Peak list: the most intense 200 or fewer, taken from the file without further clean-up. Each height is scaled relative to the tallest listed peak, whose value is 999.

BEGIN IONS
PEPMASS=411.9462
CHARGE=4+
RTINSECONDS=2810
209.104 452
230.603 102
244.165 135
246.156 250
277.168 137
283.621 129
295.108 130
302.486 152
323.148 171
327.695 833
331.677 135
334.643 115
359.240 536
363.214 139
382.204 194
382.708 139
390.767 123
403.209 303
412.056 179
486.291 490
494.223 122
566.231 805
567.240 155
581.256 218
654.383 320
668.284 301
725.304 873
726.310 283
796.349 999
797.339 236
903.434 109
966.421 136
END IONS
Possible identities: {"AHNQDLGLAGSC(cys)LAR": "fairly confident"}
Chemical formula: C65H109N23O23S2
Theoretical neutral mass: 1643.7508 Da
Precursor error: +3.0 ppm
Matched intensity: 57%
Backbone bonds with an ion: 9 of 14
Source protein: Collagen alpha-2(IV) chain (COL4A2, P08572)
Protein's organism: Homo sapiens
Peak annotations:
b2+	209.104
y2+	246.156
b5++	283.621
b3+	323.148
y5++	334.643
y3+	359.240
b5+	566.231
b5+ isotope	567.240
y4+	581.256
y5+	668.284
y6+	725.304
y6+ isotope	726.310
y7+	796.349
b9-NH3+	903.434

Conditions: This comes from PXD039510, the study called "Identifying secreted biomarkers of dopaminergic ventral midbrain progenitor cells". The sample was obtained from Homo sapiens. Experimental condition: method: label-free LC-MS/MS, Q Exactive HF-X. enzyme=trypsin. Fragmented by HCD.